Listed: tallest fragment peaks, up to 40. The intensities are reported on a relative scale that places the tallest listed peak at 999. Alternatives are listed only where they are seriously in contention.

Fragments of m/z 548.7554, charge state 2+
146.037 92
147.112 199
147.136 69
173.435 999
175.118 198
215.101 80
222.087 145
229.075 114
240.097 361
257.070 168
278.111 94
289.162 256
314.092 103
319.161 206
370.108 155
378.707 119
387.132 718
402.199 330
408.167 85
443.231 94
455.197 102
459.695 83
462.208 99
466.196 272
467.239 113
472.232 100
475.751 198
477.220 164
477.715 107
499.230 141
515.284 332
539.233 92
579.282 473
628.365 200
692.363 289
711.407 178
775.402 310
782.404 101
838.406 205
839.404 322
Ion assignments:
147.112: y1
319.161: y3
466.196: y4
579.282: y5
692.363: y6
839.404: y7
402.199: y4-CH4SO
515.284: y5-CH4SO
628.365: y6-CH4SO
775.402: y7-CH4SO
240.097: b2-H2O
387.132: b3-H2O
First choice: EQM(ox)ILM(ox)GDK, probability 0.99
Modified residues: oxidation on M3 and oxidation on M6 | Precursor mass error: +2.0 ppm | Cleavages seen: 6 of 8 | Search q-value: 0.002 | Protein match: Biotin carboxylase (accC, Q187P8) | Measured neutral mass: 1095.496 Da | Order taken from the database: E1-Q2, G7-D8

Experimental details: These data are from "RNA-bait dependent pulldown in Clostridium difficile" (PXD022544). The sample was obtained from Clostridioides difficile 630. Sample conditions: strain: 630; material: cell lysate; extract: RNA-bait pull-down eluate (streptavidin beads). The peptides result from digestion with trypsin. For these measurements the instrument was Orbitrap Fusion and fragmentation was done by HCD.